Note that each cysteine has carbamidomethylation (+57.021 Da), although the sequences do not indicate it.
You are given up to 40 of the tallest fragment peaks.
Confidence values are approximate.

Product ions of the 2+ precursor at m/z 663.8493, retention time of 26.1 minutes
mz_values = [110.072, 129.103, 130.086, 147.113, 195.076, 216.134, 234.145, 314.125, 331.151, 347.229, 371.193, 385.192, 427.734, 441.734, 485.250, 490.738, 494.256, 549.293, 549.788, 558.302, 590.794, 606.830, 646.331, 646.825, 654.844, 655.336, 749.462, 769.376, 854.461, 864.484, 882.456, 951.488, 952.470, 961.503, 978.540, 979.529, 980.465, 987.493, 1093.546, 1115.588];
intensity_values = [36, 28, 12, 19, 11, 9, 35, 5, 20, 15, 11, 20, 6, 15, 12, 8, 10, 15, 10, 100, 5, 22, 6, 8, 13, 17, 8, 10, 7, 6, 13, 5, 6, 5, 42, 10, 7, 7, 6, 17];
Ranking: {"NPHNDRFVLSK": 0.99}
Calculated mass: 1325.6840 Da | Share of listed intensity explained: 77% | Backbone bonds with an ion: 8 of 10 | Protein match: Transketolase (TKT, P29401) | Organism: Homo sapiens | Neutral mass: 1325.684 Da | Stretches of unproven order: R6-V8
Ion assignments: 147.113: y1, 234.145: y2, 347.229: y3, 749.462: y6, 864.484: y7, 978.540: y8, 1115.588: y9, 558.302: y9++, 606.830: y10++, 980.465: b8, 490.738: b8++, 1093.546: b9, 590.794: b10++, 129.103: y1-H2O, 130.086: y1-NH3, 216.134: y2-H2O, 961.503: y8-NH3, 549.293: y9-H2O++, 549.788: y9-NH3++, 195.076: b2-NH3, 331.151: b3-H2O, 952.470: a8, 654.844: p-H2O++, 655.336: p-NH3++, 110.072: imm H

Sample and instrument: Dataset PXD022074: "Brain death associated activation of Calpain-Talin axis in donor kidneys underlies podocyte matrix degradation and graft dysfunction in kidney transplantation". The biological material was derived from Homo sapiens. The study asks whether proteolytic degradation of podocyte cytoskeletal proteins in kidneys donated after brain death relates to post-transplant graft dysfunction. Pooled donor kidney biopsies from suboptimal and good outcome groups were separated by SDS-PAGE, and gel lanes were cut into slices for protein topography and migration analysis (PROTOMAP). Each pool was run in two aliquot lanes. Sample details: run type: fraction series; material: kidney cortex biopsy, pooled; fraction: gel slice 11. Peptides were generated by digestion with trypsin. The instrument used was Q Exactive HF.